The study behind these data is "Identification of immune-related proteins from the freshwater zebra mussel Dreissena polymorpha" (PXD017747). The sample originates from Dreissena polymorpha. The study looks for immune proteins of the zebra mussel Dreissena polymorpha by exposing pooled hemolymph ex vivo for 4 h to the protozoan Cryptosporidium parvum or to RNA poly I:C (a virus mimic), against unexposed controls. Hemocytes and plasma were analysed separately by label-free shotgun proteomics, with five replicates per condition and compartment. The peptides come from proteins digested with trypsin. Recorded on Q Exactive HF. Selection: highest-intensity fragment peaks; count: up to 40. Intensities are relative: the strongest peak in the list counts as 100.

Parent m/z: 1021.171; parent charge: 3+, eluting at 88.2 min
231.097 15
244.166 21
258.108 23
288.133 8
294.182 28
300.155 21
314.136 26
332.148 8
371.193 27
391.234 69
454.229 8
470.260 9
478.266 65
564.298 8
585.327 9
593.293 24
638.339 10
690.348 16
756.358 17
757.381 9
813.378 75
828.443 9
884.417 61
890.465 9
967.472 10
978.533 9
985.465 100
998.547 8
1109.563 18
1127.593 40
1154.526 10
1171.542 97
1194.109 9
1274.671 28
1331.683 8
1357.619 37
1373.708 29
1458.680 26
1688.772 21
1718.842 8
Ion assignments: y2 294.18, y3 391.23, y4 478.27, y5 593.29, y6 756.36, y7 813.38, y8 884.42, y9 985.47, y10 1171.54, y11 1357.62, y12 1458.68, y14 1688.77, b3 300.16, b4 371.19, b6 585.33, b8 828.44, b10 998.55, b11 1127.59, b11 2+ 564.30, b12 1274.67, y10-NH3 1154.53, int(TE) 231.10, int(GEA) 258.11, int(TW) 288.13, int(TET-H2O) 314.14, int(TET) 332.15
Call: LGEALTKDGLEFVTETWWTAGYDSPFK (very strong, 99%)
Modified residues: none | Calculated mass: 3060.4757 Da | Matched intensity: 83% | Bonds covered: 19 of 26 | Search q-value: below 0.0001 | Protein match: Heme-binding protein 2 (DPMN_129948, A0A9D4H5Q2) | Residues: 124-150 | Protein's organism: Dreissena polymorpha | Measured neutral mass: 3060.491 Da